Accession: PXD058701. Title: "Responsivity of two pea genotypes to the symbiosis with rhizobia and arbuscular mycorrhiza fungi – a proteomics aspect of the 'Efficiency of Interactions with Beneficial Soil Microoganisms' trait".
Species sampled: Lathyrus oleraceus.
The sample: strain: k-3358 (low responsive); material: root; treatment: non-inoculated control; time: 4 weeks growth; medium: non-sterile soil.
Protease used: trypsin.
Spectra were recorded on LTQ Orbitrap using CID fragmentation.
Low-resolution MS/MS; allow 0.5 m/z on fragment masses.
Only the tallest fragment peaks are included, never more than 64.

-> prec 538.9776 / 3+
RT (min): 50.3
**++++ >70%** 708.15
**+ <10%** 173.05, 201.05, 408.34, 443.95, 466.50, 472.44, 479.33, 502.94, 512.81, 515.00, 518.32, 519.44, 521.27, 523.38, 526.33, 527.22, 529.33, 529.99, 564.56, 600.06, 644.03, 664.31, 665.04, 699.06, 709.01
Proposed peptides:
1. TVSEAVAAAPLKSSKR - 0.99
Molecular formula: C69H123N21O23 | Calculated mass: 1613.9101 Da | Precursor mass error: +0.6 ppm | Explained intensity: 78% | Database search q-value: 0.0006 | From protein: pectinesterase (KIW84_045635, A0A9D5AXF5) | Location: 310-325
Assigned peaks: [(173.05, "a_2"), (201.05, "b_2"), (472.44, "y_14 3+"), (515.00, "y_10 2+"), (564.56, "y_11 2+"), (600.06, "y_12 2+"), (664.31, "y_13 2+"), (699.06, "y_14-H2O 2+"), (708.15, "y_14 2+")]